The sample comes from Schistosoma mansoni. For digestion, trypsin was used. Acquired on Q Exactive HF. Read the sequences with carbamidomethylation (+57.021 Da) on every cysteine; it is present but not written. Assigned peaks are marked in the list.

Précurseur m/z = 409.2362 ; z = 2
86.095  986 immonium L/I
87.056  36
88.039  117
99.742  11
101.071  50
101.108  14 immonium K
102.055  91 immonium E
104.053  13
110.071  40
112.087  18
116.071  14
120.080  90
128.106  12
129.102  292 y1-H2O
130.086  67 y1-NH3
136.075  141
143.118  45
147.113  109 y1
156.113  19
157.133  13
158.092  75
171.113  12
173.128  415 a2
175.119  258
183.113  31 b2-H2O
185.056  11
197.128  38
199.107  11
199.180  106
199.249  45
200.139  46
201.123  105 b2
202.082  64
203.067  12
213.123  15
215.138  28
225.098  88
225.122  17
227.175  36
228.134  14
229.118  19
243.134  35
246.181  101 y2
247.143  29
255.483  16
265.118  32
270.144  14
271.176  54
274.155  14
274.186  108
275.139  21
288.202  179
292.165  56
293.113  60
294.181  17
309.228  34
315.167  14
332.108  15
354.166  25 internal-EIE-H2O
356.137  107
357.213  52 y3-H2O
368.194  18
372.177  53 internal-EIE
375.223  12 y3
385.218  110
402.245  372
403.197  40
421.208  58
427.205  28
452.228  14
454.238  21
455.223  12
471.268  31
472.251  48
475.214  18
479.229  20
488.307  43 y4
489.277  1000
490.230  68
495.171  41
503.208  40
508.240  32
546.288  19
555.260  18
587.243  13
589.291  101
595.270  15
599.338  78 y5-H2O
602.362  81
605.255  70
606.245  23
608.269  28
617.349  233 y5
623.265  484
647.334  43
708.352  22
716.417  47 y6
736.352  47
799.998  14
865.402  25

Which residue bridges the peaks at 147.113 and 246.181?
The difference is 99.068, which corresponds to valine (V), residue mass 99.068.

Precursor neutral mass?
The neutral mass is 816.458 Da, from (m/z − 1.00728) × 2.

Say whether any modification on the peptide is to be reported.
No reportable modification.

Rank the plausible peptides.
1. TVEIEVK	99%
Looks chimeric with: KYESDLSNLR, charge 3, m/z 408.88; its peaks: y1 175.119, y2 288.202, b2 292.165, y3 402.245, b3 421.208, y4 489.277, b4 508.240, y5 602.362, b5 623.265, b6 736.352